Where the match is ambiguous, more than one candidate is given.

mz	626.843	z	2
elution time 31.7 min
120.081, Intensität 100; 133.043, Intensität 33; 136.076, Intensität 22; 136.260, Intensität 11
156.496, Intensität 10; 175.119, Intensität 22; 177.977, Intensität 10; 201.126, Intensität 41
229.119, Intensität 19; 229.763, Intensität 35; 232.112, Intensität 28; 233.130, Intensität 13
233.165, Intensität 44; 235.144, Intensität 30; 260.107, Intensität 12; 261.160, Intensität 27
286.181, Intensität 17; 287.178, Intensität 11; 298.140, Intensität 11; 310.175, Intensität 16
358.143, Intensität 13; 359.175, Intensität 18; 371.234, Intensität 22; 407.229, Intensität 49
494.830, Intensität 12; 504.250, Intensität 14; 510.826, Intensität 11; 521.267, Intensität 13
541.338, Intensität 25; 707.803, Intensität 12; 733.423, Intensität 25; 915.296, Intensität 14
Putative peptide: LFC(cam)VVINPYK
Probability correct: 0.99
Modified residues: carbamidomethylation on C3
Molecular formula: C60H93N13O14S
Share of listed intensity explained: 54%
Bonds covered: 5 of 9
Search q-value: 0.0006
Observed mass: 1251.671 Da
Matched peaks: immonium F = 120.081 | y3 = 407.229 | a2 = 233.165 | immonium C(cam) = 133.043 | internal C(cam)V-CO = 232.112 | b2 = 261.160 | y6 = 733.423 | immonium Y = 136.076 | internal C(cam)VV = 359.175 | y2 = 310.175 | y4-NH3 = 504.250 | y4 = 521.267 | internal C(cam)V = 260.107

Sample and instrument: organism=Homo sapiens. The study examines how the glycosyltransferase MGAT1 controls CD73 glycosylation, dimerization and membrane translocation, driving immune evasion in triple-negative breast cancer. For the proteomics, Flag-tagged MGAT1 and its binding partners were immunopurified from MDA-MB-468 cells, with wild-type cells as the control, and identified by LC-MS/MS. Recorded for this sample: strain: MDA-MB-468; material: cell lysate; extract: anti-Flag immunopurification, on-bead digest. The peptides come from proteins digested with trypsin. Mass spectrometer: Q Exactive Plus. Fragmentation method: HCD.